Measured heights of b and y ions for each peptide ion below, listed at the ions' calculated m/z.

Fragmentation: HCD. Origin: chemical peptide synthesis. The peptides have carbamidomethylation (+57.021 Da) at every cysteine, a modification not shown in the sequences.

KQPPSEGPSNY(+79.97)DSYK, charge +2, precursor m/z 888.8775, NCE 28
147.113, 1 = y1
257.161, 5 = b2
310.176, 1 = y2
397.208, 2 = y3
712.274, 5 = y12(2+)
760.801, 100 = y13(2+)
815.825, 5 = b14(2+)
824.830, 2 = y14(2+)
1053.392, 3 = y8
1110.414, 6 = y9
1326.489, 3 = y11
1380.547, 1 = b12
1423.541, 5 = y12
1520.594, 25 = y13

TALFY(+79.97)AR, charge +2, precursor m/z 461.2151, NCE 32
173.092, 39 = b2
175.119, 9 = y1
246.156, 4 = y2
286.176, 4 = b3
318.631, 4 = y4(2+)
375.173, 9 = y5(2+)
489.186, 36 = y3
636.254, 100 = y4
749.338, 81 = y5
820.375, 11 = y6

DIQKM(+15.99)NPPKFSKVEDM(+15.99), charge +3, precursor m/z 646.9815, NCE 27
166.053, 50 = y1
229.118, 50 = b2
281.080, 50 = y2
357.177, 17 = b3
597.297, 67 = y10(2+)
727.836, 33 = y12(2+)
746.350, 33 = b6
791.884, 67 = y13(2+)
829.932, 17 = b14(2+)
855.913, 100 = y14(2+)
871.387, 17 = y7
887.446, 17 = b15(2+)

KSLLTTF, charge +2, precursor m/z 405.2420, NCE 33
166.086, 100 = y1
216.134, 4 = b2
267.134, 25 = y2
329.218, 12 = b3
442.302, 9 = b4
543.350, 7 = b5
644.398, 6 = b6

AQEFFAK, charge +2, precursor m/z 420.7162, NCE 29
147.113, 24 = y1
200.103, 44 = b2
218.150, 43 = y2
256.647, 2 = y4(2+)
329.146, 5 = b3
365.218, 39 = y3
385.198, 5 = y6(2+)
512.287, 35 = y4
641.329, 100 = y5
769.388, 11 = y6

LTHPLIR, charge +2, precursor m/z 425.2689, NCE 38
175.119, 33 = y1
215.139, 2 = b2
249.674, 5 = y4(2+)
288.203, 4 = y2
318.203, 6 = y5(2+)
352.198, 3 = b3
401.287, 6 = y3
498.340, 100 = y4
635.399, 9 = y5
736.446, 3 = y6

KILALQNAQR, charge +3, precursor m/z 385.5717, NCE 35
175.119, 72 = y1
187.611, 2 = y3(2+)
242.186, 7 = b2
303.178, 41 = y2
355.270, 17 = b3
374.215, 55 = y3
426.307, 85 = b4
488.258, 100 = y4
539.392, 24 = b5
616.316, 16 = y5
667.450, 3 = b6

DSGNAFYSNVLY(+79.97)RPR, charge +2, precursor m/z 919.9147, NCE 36
175.119, 31 = y1
203.066, 24 = b2
260.088, 4 = b3
272.172, 41 = y2
374.131, 43 = b4
428.273, 12 = y3
445.168, 94 = b5
499.253, 6 = y7(2+)
542.769, 13 = y8(2+)
592.236, 18 = b6
624.300, 26 = y9(2+)
671.302, 54 = y4
697.834, 26 = y10(2+)
733.353, 25 = y11(2+)
755.299, 5 = b7
784.387, 82 = y5
818.885, 18 = y13(2+)
862.401, 71 = y14(2+)
883.455, 39 = y6
997.498, 36 = y7
1084.530, 100 = y8
1247.593, 61 = y9
1394.662, 20 = y10

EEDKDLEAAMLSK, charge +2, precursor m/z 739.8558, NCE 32
147.113, 39 = y1
234.145, 100 = y2
259.092, 4 = b2
347.229, 39 = y3
374.119, 3 = b3
465.706, 2 = b8(2+)
478.269, 23 = y4
501.225, 10 = b9(2+)
549.307, 24 = y5
553.300, 32 = y10(2+)
610.813, 44 = y11(2+)
617.241, 19 = b5
620.344, 39 = y6
749.386, 44 = y7
859.368, 7 = b7
862.470, 39 = y8
930.405, 9 = b8
977.497, 81 = y9
1001.442, 28 = b9
1105.592, 12 = y10
1132.483, 21 = b10
1220.619, 11 = y11

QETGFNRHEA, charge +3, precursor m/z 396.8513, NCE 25
219.098, 3 = y2
313.654, 5 = y5(2+)
356.156, 4 = y3
387.188, 14 = y6(2+)
415.699, 80 = y7(2+)
466.223, 100 = y8(2+)
512.258, 2 = y4
530.744, 10 = y9(2+)
550.249, 8 = b9(2+)
626.300, 11 = y5
773.369, 4 = y6
830.390, 3 = y7

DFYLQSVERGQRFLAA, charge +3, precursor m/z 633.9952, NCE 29
161.092, 8 = y2
263.103, 29 = b2
426.166, 16 = b3
459.767, 3 = y8(2+)
524.288, 2 = y9(2+)
539.250, 2 = b4
573.823, 4 = y10(2+)
617.339, 31 = y11(2+)
681.368, 63 = y12(2+)
737.910, 77 = y13(2+)
762.426, 5 = y7
813.905, 2 = b13(2+)
819.442, 100 = y14(2+)
905.965, 3 = b15(2+)

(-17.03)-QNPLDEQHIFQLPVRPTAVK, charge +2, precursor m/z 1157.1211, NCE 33
147.113, 4 = y1
226.082, 1 = b2
246.181, 3 = y2
317.218, 3 = y3
323.135, 40 = b3
436.219, 29 = b4
515.319, 20 = y5
551.246, 41 = b5
671.420, 14 = y6
680.289, 20 = b6
753.451, 12 = y13(2+)
770.488, 2 = y7
808.347, 1 = b7
867.541, 100 = y8
882.002, 12 = y15(2+)
899.965, 3 = b15(2+)
939.515, 5 = y16(2+)
945.406, 49 = b8
980.625, 29 = y9
999.016, 1 = b17(2+)
1034.534, 4 = b18(2+)
1044.584, 8 = y18(2+)
1058.490, 25 = b9
1084.068, 5 = b19(2+)
1108.684, 21 = y10
1205.559, 12 = b10
1255.752, 64 = y11
1333.617, 15 = b11
1368.836, 30 = y12
1446.701, 10 = b12
1505.895, 20 = y13
1633.954, 5 = y14
1642.822, 1 = b14
1798.923, 2 = b15
1878.023, 3 = y16

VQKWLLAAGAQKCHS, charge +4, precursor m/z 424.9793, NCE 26
106.050, 12 = y1
228.134, 12 = b2
394.179, 31 = y7(2+)
429.698, 50 = y8(2+)
465.217, 100 = y9(2+)
490.594, 25 = y13(3+)
521.759, 56 = y10(2+)
531.234, 6 = y4
533.280, 12 = y14(3+)
542.309, 6 = b4
578.301, 12 = y11(2+)
655.393, 12 = b5
671.340, 19 = y12(2+)
787.352, 6 = y7